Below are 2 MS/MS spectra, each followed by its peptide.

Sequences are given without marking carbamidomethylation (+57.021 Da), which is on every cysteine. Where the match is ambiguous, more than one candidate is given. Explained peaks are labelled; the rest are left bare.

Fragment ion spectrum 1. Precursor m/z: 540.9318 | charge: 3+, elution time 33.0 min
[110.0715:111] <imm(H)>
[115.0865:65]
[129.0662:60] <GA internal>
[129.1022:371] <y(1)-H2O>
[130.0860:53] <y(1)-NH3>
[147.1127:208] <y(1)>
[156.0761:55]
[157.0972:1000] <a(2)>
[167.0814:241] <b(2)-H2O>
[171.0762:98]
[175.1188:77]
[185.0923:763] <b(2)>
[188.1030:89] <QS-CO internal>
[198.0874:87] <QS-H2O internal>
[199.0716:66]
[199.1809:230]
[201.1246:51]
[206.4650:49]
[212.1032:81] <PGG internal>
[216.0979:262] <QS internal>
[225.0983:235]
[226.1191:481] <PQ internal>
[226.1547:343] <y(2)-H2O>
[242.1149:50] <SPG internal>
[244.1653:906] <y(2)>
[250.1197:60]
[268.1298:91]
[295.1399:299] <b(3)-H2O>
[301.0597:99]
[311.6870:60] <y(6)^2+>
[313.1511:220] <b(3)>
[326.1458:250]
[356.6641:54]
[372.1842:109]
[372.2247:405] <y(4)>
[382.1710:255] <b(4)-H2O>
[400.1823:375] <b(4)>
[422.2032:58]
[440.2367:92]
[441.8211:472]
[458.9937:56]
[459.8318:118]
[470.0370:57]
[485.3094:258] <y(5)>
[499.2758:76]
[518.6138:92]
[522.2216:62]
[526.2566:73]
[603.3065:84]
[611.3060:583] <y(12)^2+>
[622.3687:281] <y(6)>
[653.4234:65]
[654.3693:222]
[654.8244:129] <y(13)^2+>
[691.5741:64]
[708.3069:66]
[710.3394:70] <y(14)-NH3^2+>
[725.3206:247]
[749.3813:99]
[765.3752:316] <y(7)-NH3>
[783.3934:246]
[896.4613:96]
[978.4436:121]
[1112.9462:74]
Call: SPQSPGGN[Deamidated]ICHLGAPK (99%)
Modified residues: deamidation on N8
Share of listed intensity explained: 67%
Observed mass: 1619.774 Da

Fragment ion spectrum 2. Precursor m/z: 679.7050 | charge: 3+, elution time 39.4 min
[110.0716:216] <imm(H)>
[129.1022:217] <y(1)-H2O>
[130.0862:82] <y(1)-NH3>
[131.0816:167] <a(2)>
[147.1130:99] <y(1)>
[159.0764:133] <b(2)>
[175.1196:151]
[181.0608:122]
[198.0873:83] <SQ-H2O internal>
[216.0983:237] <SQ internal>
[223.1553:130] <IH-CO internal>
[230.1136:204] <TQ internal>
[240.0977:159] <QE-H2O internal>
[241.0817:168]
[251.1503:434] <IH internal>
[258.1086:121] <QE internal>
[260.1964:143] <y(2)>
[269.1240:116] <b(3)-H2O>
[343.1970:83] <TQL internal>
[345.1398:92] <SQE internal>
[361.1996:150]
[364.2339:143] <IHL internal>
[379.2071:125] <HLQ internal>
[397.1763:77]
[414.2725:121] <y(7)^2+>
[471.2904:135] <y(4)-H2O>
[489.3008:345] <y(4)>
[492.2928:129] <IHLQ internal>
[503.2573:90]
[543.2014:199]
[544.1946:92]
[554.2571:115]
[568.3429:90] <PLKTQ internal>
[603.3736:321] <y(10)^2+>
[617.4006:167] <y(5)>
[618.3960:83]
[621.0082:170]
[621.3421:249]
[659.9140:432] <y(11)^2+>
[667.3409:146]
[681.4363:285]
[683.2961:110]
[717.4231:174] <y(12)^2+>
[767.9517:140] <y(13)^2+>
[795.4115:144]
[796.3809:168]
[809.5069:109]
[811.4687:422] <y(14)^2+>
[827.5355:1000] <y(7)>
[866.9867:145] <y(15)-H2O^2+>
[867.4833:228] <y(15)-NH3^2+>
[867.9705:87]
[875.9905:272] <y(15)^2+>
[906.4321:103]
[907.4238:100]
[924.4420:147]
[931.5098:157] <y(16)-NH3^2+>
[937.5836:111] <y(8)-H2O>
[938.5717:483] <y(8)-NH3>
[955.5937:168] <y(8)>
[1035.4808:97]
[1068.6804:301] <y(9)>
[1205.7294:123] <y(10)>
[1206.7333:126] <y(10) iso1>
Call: ASQESTDIHLQPLKTQLK (99%)
Modified residues: none
Share of listed intensity explained: 73%
Observed mass: 2036.093 Da

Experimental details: The analysed material came from Homo sapiens. For digestion, trypsin was used. Fragmentation | HCD.